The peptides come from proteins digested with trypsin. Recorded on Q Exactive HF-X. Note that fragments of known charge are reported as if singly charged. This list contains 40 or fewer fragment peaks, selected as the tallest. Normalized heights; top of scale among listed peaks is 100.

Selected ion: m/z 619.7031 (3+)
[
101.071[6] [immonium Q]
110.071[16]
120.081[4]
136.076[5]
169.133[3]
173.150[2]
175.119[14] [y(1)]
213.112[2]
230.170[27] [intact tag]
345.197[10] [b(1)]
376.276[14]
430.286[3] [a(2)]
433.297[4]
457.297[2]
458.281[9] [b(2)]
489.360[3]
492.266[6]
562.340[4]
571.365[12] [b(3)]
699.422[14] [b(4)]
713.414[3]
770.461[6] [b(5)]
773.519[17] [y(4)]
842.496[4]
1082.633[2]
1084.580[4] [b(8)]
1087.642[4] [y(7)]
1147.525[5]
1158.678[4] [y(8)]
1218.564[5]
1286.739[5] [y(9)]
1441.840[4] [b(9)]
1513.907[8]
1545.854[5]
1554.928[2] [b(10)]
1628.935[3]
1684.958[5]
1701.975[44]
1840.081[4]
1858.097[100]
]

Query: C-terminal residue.
R, that is, arginine.

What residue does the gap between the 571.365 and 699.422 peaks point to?
The residue mass of glutamine (Q) is 128.059, which matches the gap of 128.057.

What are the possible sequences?
[TMT6plex]-DLLQAAQDK[TMT6plex]LQR (99%)